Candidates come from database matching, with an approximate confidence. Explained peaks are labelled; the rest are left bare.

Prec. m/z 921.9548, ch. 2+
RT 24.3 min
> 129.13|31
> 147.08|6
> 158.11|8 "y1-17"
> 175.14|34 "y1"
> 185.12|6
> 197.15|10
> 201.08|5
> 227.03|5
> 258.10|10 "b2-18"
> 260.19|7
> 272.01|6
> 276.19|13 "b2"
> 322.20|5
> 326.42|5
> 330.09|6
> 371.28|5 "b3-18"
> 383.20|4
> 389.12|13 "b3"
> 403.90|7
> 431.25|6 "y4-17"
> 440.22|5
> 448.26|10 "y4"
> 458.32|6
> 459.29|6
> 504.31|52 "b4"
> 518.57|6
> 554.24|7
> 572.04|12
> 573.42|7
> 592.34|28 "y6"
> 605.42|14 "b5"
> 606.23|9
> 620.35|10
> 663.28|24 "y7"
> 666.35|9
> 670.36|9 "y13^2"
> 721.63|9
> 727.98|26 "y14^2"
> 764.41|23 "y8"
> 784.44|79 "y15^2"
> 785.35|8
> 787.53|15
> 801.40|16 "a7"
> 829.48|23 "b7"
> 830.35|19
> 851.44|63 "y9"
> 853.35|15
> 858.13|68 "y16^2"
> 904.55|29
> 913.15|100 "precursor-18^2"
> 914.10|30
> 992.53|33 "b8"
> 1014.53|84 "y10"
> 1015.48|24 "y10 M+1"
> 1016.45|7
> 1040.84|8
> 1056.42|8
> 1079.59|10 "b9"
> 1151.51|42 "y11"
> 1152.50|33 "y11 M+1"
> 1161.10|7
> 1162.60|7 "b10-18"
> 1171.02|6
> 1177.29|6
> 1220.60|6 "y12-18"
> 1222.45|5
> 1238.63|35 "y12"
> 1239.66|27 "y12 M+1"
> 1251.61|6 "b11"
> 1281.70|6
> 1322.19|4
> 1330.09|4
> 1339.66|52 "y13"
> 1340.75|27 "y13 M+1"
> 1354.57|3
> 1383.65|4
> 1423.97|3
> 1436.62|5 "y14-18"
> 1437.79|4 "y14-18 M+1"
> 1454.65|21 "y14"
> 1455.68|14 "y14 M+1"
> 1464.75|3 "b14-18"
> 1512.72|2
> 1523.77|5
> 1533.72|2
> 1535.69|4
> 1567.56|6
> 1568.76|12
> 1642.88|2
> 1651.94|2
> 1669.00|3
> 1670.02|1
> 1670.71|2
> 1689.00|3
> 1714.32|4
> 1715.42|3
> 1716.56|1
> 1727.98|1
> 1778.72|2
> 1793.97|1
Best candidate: KFLDTSHYSTAGSSSVR (0.99)
Precursor mass error: +2.3 ppm; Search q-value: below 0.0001; From protein: Exocyst complex component 4 (EXOC4, Q96A65); Location: 240-256; Residues whose order the peaks leave open: G12-S13, S14-V16

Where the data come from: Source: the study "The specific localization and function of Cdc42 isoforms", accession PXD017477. The sample material stems from Homo sapiens. The sample: strain: HEK; material: cell lysate; extract: GFP-Trap immunoprecipitation, on-bead trypsin/LysC digest; time: 2 days after transfection. The peptides come from proteins digested with trypsin. Fragment spectra were generated by HCD and measured on Orbitrap Fusion. Expect fragment mass errors of up to 0.5 m/z.